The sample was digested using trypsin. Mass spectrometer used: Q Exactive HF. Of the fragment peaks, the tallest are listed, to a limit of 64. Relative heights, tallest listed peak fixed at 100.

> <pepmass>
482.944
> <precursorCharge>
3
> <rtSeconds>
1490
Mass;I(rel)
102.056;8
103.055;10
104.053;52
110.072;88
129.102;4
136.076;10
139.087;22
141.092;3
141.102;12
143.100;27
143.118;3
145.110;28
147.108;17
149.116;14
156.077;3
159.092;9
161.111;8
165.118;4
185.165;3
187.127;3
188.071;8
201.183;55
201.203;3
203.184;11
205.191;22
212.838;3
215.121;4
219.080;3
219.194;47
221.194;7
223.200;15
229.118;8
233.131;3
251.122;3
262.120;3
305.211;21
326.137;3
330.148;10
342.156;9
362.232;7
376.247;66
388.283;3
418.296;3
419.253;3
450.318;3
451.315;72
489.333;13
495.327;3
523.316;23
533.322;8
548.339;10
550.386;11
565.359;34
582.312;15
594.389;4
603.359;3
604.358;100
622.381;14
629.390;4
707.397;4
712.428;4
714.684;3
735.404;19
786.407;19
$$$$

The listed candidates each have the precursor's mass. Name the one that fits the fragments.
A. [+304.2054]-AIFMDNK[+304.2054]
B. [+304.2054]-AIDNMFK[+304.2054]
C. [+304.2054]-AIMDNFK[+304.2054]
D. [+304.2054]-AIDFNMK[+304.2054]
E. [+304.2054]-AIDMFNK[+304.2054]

Answer: E, [+304.2054]-AIDMFNK[+304.2054].

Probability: 99%
Assignments:
451.315  y1
565.359  y2
712.428  y3
376.247  b1
489.333  b2
604.358  b3
735.404  b4
548.339  y2-NH3
104.053  imm. M
305.211  intact tag